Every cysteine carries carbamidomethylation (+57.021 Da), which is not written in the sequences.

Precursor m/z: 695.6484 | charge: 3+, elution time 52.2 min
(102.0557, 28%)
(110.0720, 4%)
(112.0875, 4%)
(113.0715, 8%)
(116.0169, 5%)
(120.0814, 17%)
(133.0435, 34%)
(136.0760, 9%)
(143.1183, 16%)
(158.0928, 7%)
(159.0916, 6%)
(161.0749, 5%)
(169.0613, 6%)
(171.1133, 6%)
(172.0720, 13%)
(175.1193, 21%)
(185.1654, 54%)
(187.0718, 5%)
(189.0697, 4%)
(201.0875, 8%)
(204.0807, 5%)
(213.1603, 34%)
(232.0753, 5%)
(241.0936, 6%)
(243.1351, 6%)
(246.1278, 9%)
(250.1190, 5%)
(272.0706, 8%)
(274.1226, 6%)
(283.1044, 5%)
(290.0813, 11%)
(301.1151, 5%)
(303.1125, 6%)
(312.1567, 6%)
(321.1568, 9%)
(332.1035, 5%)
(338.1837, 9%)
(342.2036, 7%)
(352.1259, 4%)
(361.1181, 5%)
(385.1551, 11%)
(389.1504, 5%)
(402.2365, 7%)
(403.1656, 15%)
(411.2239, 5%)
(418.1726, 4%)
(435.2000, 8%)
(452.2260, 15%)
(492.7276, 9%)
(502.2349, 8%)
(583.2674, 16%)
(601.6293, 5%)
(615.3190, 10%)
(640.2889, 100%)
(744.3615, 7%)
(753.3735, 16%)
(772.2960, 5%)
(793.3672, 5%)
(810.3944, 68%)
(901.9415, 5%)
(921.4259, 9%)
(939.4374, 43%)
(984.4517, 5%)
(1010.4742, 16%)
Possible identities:
#1 LVECLEGNCAEGLGMNYR (99%)
Modifications: only the fixed ones | Chemical formula: C85H137N25O30S3 | Monoisotopic mass: 2083.9125 Da | Mass error: +5.2 ppm | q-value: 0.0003 | Protein's organism: Equus caballus | Observed mass: 2083.923 Da
Fragment matches: 175.1193: y1, 338.1837: y2, 452.2260: y3, 583.2674: y4, 640.2889: y5, 753.3735: y6, 810.3944: y7, 939.4374: y8, 1010.4742: y9, 213.1603: b2, 342.2036: b3, 502.2349: b4, 615.3190: b5, 744.3615: b6, 158.0928: y1-NH3, 321.1568: y2-NH3, 435.2000: y3-NH3, 793.3672: y7-NH3, 921.4259: y8-H2O, 185.1654: a2, 143.1183: internal GL-CO, 161.0749: internal GM-CO, 169.0613: internal EG-H2O, 171.1133: internal GL, 172.0720: internal GN, 187.0718: internal EG, 189.0697: internal GM, 201.0875: internal AE, 204.0807: internal CA-CO, 232.0753: internal CA, 243.1351: internal LE, 246.1278: internal CL-CO, 272.0706: internal EC-H2O, 274.1226: internal CL, 283.1044: internal EGN-H2O, 290.0813: internal EC, 301.1151: internal EGN, 303.1125: internal GMN, 332.1035: internal GNC, 361.1181: internal CAE, 385.1551: internal ECL-H2O, 389.1504: internal VEC, 403.1656: internal ECL, 102.0557: imm(E), 112.0875: imm(R-NH3), 133.0435: imm(C(cam)), 136.0760: imm(Y)

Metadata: Species of origin: Equus caballus. Methodological study optimising the collection and processing of equine synovial fluid for NMR metabolomics and LC-MS/MS proteomics. The proteomics part tests reproducibility of native synovial fluid digestion versus ProteoMiner bead enrichment, on-bead digestion, and the addition of a Lys-C pre-digestion step before trypsin, with replicate digests. Recorded for this sample: material: synovial fluid; digestion: Lys-C then trypsin. Digested with trypsin. Instrument: Q Exactive.